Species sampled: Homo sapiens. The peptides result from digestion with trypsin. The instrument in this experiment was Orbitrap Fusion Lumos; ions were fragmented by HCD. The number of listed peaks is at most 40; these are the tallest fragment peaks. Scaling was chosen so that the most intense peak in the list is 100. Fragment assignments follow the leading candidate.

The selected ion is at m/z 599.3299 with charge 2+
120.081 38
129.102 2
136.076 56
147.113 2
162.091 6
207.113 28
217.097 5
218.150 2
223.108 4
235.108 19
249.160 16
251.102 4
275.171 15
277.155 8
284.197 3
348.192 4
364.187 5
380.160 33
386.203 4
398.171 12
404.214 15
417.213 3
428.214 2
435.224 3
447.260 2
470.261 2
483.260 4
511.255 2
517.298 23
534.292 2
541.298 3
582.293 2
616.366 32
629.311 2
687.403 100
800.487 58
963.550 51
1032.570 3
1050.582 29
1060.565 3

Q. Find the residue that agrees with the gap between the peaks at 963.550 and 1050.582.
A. The residue matching the gap of 87.032 is serine (S), residue mass 87.032.

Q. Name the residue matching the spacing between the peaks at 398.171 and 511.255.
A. The residue mass of leucine or isoleucine (L/I) is 113.084, which matches the gap of 113.084.

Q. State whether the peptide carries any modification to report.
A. Negative.

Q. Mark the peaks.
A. 147.113 = y1 +K; 218.150 = y2 +A; 275.171 = y3 +G; 404.214 = y4 +E; 517.298 = y5 +I; 616.366 = y6 +V; 687.403 = y7 +A; 800.487 = y8 +L; 963.550 = y9 +Y; 1050.582 = y10 +S; 235.108 = b2 +FS; 398.171 = b3 +Y; 511.255 = b4 +L; 582.293 = b5 +A; 129.102 = y1-H2O; 386.203 = y4-H2O; 1032.570 = y10-H2O; 217.097 = b2-H2O; 380.160 = b3-H2O; 207.113 = a2; 483.260 = a4; 223.108 = internal-SY-CO; 249.160 = internal-YL-CO; 251.102 = internal-SY; 277.155 = internal-YL; 284.197 = internal-LAV; 348.192 = internal-YLA; 364.187 = internal-SYL; 435.224 = internal-SYLA; 447.260 = internal-YLAV; 120.081 = imm. F; 136.076 = imm. Y

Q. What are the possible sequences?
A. FSYLAVIEGAK
Confidence: very high, 99%
Close rivals: -

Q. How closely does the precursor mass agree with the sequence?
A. With a calculated m/z of 599.3293, the error comes to +0.9 ppm.